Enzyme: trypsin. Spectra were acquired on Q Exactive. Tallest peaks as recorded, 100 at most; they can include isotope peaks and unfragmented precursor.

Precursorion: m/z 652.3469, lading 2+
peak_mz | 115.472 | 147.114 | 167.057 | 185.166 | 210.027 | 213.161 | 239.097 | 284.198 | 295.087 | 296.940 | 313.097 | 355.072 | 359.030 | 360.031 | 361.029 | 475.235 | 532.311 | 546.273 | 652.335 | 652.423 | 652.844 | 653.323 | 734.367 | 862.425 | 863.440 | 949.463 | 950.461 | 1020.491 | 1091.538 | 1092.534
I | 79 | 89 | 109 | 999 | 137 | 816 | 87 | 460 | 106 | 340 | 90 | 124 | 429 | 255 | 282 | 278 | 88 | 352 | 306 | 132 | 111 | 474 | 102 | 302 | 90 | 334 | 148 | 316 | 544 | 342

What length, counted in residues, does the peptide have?
The peptide is 14 residues long.

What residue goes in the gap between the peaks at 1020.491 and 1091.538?
Measured gap 71.047 versus residue mass 71.037: a match to alanine (A).

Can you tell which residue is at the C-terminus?
Lysine (K)

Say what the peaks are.
147.114 y1; 185.166 a2; 213.161 b2; 284.198 b3; 475.235 y10++; 532.311 y5; 546.273 y12++; 734.367 y7; 862.425 y9; 949.463 y10; 950.461 y10 13C; 1020.491 y11; 1091.538 y12; 1092.534 y12 13C

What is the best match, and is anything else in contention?
IVAASGASDADKAK
Chance of being right: 99%

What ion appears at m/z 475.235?
m/z: 475.235 | Ion: y10++ | Description: the last 10 residues (SGASDADKAK), charge 2+

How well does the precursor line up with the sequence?
Since the calculated m/z is 652.3462, the error works out to +1.0 ppm.

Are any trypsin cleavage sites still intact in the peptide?
1, C-terminal to K12.